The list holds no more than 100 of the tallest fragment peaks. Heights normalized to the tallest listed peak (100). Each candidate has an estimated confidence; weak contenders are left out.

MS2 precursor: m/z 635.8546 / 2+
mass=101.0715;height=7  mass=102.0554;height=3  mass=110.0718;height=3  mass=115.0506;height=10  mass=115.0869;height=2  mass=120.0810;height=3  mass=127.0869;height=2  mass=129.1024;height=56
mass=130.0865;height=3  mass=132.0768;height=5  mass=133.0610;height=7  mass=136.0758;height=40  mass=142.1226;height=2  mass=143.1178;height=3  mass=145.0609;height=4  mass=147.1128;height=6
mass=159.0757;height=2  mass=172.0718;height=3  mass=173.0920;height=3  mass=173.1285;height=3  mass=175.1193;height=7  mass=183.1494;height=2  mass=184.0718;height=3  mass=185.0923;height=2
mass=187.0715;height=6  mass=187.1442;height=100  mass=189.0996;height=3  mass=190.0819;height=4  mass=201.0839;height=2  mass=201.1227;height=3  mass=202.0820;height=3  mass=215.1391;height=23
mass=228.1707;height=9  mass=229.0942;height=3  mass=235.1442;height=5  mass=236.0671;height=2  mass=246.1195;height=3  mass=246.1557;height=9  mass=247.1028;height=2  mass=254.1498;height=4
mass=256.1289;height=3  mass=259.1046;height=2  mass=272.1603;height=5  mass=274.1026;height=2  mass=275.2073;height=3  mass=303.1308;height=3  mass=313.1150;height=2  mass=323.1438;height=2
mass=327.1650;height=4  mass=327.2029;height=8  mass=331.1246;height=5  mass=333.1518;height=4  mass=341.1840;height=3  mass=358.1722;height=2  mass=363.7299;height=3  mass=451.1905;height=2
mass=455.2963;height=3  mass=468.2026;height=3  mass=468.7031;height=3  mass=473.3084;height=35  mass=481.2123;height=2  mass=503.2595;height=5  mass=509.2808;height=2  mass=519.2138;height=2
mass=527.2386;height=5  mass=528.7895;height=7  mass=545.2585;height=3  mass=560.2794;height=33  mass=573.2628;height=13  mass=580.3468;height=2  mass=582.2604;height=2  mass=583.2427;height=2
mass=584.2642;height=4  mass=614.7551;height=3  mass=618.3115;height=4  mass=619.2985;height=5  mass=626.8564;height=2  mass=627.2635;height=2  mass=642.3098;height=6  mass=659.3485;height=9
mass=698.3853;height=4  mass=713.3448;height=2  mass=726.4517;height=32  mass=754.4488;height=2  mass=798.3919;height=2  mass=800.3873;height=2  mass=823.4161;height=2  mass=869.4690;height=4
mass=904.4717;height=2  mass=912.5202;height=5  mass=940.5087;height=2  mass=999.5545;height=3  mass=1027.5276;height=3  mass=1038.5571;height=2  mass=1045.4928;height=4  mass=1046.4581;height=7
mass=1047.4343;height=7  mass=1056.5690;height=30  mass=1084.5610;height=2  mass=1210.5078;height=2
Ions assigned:
* 147.1128 = y1 +K
* 275.2073 = y2 +K
* 473.3084 = y4 +PT
* 726.4517 = y7 +PGV
* 363.7299 = y7^2+
* 912.5202 = y9 +GE
* 999.5545 = y10 +S
* 1056.5690 = y11 +G
* 528.7895 = y11^2+
* 215.1391 = b2 +TI
* 272.1603 = b3 +G
* 545.2585 = b6 +SGE
* 642.3098 = b7 +P
* 798.3919 = b9 +GV
* 129.1024 = y1-H2O
* 130.0865 = y1-NH3
* 455.2963 = y4-H2O
* 1038.5571 = y11-H2O
* 254.1498 = b3-H2O
* 341.1840 = b4-H2O
* 187.1442 = a2
* 145.0609 = int GS
* 159.0757 = int GE-CO
* 184.0718 = int GSG-H2O
* 187.0715 = int GE
* 202.0820 = int GSG
* 274.1026 = int SGE
* 327.2029 = int PTK
* 331.1246 = int GSGE
* 580.3468 = int PGVPTK
* 102.0554 = immonium E
Top candidate: TIGSGEPGVPTKK (confidence 99%)
Modified residues: none; Chemical formula: C55H95N15O19; Monoisotopic mass: 1269.6929 Da; Matched intensity: 54%; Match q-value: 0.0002; Protein: RNA-binding protein 26 (RBM26, Q5T8P6); Location: 493-505; Precursor neutral mass: 1269.695 Da; Stretches of unproven order: T1-I2, G5-E6, G8-V9, P10-T11

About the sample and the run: The sample material stems from Homo sapiens. Sample conditions: treatment: bait: biotinylated LINC00955 RNA probe. Digestion protease: trypsin. MS instrument: Q Exactive HF | fragmentation: HCD.